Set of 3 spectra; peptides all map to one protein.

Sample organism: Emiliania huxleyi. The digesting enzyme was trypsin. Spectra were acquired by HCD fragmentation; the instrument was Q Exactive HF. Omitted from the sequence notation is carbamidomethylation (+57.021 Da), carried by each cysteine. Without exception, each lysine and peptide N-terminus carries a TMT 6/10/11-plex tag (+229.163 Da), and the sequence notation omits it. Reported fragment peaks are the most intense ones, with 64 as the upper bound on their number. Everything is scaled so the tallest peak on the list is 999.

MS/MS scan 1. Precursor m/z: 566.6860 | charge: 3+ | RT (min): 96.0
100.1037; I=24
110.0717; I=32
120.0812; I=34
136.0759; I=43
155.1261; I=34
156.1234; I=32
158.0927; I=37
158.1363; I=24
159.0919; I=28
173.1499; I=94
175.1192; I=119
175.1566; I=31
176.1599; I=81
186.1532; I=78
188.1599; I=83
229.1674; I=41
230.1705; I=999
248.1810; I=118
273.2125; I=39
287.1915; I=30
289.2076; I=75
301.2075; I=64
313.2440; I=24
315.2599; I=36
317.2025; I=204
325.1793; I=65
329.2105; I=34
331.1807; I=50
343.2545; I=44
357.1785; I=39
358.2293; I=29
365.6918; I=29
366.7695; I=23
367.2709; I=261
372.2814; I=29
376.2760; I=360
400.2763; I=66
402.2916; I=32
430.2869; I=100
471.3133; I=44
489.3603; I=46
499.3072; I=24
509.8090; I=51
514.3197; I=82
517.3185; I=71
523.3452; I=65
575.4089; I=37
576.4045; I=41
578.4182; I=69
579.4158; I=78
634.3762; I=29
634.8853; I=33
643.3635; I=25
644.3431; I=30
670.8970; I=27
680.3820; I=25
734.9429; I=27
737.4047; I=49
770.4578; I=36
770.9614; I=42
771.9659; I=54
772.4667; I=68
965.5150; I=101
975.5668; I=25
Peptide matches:
  SLSYGLDKK 99%
Explained peaks:
100.1037; I=24 none
110.0717; I=32 none
120.0812; I=34 none
136.0759; I=43 imm Y
155.1261; I=34 none
156.1234; I=32 none
158.0927; I=37 none
158.1363; I=24 none
159.0919; I=28 none
173.1499; I=94 none
175.1192; I=119 none
175.1566; I=31 none
176.1599; I=81 none
186.1532; I=78 none
188.1599; I=83 none
229.1674; I=41 none
230.1705; I=999 cleaved tag
248.1810; I=118 none
273.2125; I=39 none
287.1915; I=30 none
289.2076; I=75 a1
301.2075; I=64 none
313.2440; I=24 none
315.2599; I=36 none
317.2025; I=204 b1
325.1793; I=65 none
329.2105; I=34 none
331.1807; I=50 none
343.2545; I=44 none
357.1785; I=39 none
358.2293; I=29 none
365.6918; I=29 none
366.7695; I=23 none
367.2709; I=261 y2++
372.2814; I=29 none
376.2760; I=360 y1
400.2763; I=66 none
402.2916; I=32 a2
430.2869; I=100 b2
471.3133; I=44 none
489.3603; I=46 none
499.3072; I=24 b3-H2O
509.8090; I=51 none
514.3197; I=82 none
517.3185; I=71 b3
523.3452; I=65 none
575.4089; I=37 none
576.4045; I=41 none
578.4182; I=69 none
579.4158; I=78 none
634.3762; I=29 none
634.8853; I=33 y7++
643.3635; I=25 none
644.3431; I=30 none
670.8970; I=27 none
680.3820; I=25 b4
734.9429; I=27 none
737.4047; I=49 b5
770.4578; I=36 none
770.9614; I=42 none
771.9659; I=54 none
772.4667; I=68 none
965.5150; I=101 b7
975.5668; I=25 none

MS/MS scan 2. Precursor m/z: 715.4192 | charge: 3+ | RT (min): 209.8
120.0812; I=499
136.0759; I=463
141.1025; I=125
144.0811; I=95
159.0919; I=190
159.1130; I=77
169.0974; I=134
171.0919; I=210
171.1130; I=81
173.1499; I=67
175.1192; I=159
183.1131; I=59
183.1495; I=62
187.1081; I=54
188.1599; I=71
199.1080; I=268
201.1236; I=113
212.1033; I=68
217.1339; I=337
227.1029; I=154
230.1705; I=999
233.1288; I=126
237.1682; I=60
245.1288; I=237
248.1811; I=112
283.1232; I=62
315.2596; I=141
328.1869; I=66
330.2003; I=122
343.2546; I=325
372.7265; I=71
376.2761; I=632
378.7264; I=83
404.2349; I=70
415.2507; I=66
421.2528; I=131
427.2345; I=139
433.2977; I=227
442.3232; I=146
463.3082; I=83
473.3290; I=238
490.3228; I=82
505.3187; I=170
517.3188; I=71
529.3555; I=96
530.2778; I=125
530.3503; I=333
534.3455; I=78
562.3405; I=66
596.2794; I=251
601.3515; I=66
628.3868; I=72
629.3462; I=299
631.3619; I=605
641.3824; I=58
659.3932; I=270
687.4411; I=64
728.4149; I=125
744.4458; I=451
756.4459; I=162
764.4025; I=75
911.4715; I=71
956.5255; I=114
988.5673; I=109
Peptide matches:
  SSINLPFISVTPEGPK 99%
Explained peaks:
120.0812; I=499 imm F
136.0759; I=463 none
141.1025; I=125 none
144.0811; I=95 none
159.0919; I=190 none
159.1130; I=77 none
169.0974; I=134 none
171.0919; I=210 none
171.1130; I=81 none
173.1499; I=67 none
175.1192; I=159 none
183.1131; I=59 none
183.1495; I=62 none
187.1081; I=54 none
188.1599; I=71 none
199.1080; I=268 none
201.1236; I=113 none
212.1033; I=68 none
217.1339; I=337 none
227.1029; I=154 none
230.1705; I=999 cleaved tag
233.1288; I=126 none
237.1682; I=60 y2++
245.1288; I=237 none
248.1811; I=112 none
283.1232; I=62 none
315.2596; I=141 none
328.1869; I=66 none
330.2003; I=122 y4++
343.2546; I=325 none
372.7265; I=71 none
376.2761; I=632 y1
378.7264; I=83 y5++
404.2349; I=70 b2
415.2507; I=66 none
421.2528; I=131 none
427.2345; I=139 none
433.2977; I=227 none
442.3232; I=146 none
463.3082; I=83 none
473.3290; I=238 y2
490.3228; I=82 none
505.3187; I=170 none
517.3188; I=71 b3
529.3555; I=96 none
530.2778; I=125 none
530.3503; I=333 y3
534.3455; I=78 none
562.3405; I=66 none
596.2794; I=251 none
601.3515; I=66 none
628.3868; I=72 none
629.3462; I=299 none
631.3619; I=605 b4
641.3824; I=58 y4-H2O
659.3932; I=270 y4
687.4411; I=64 none
728.4149; I=125 none
744.4458; I=451 b5
756.4459; I=162 y5
764.4025; I=75 none
911.4715; I=71 none
956.5255; I=114 none
988.5673; I=109 b7

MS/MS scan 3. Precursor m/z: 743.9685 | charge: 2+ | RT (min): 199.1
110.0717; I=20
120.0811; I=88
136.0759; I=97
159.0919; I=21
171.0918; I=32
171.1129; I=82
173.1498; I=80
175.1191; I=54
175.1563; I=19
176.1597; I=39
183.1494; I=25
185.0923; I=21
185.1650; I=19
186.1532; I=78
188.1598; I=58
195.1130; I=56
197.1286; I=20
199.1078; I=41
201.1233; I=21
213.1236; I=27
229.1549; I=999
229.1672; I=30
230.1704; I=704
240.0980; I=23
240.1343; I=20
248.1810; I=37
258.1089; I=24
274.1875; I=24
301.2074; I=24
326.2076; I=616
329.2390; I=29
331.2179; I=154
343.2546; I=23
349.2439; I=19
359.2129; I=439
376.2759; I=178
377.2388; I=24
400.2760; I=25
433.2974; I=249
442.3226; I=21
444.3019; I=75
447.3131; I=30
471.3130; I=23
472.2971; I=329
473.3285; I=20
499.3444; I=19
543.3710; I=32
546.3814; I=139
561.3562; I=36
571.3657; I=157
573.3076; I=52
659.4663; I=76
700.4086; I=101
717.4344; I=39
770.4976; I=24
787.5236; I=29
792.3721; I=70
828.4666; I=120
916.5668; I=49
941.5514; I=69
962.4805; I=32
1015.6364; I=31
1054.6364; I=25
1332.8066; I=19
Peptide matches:
  ELVEQLLGK 99%
Explained peaks:
110.0717; I=20 none
120.0811; I=88 none
136.0759; I=97 none
159.0919; I=21 none
171.0918; I=32 none
171.1129; I=82 none
173.1498; I=80 none
175.1191; I=54 none
175.1563; I=19 none
176.1597; I=39 none
183.1494; I=25 none
185.0923; I=21 none
185.1650; I=19 none
186.1532; I=78 none
188.1598; I=58 none
195.1130; I=56 none
197.1286; I=20 none
199.1078; I=41 none
201.1233; I=21 none
213.1236; I=27 none
229.1549; I=999 none
229.1672; I=30 none
230.1704; I=704 cleaved tag
240.0980; I=23 none
240.1343; I=20 none
248.1810; I=37 none
258.1089; I=24 none
274.1875; I=24 none
301.2074; I=24 none
326.2076; I=616 none
329.2390; I=29 none
331.2179; I=154 a1
343.2546; I=23 none
349.2439; I=19 none
359.2129; I=439 b1
376.2759; I=178 y1
377.2388; I=24 none
400.2760; I=25 none
433.2974; I=249 y2
442.3226; I=21 none
444.3019; I=75 a2
447.3131; I=30 none
471.3130; I=23 none
472.2971; I=329 b2
473.3285; I=20 none
499.3444; I=19 none
543.3710; I=32 a3
546.3814; I=139 y3
561.3562; I=36 none
571.3657; I=157 b3
573.3076; I=52 none
659.4663; I=76 y4
700.4086; I=101 b4
717.4344; I=39 none
770.4976; I=24 y5-NH3
787.5236; I=29 y5
792.3721; I=70 none
828.4666; I=120 b5
916.5668; I=49 y6
941.5514; I=69 b6
962.4805; I=32 none
1015.6364; I=31 y7
1054.6364; I=25 b7
1332.8066; I=19 none

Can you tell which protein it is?
Chaperone protein dnaK (dnaK, Q4G366).

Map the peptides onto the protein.
SLSYGLDKK (175-183), SSINLPFISVTPEGPK (273-288), ELVEQLLGK (345-353).

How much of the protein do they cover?
Residues covered: 34; residues in the protein: 623; coverage: 5%.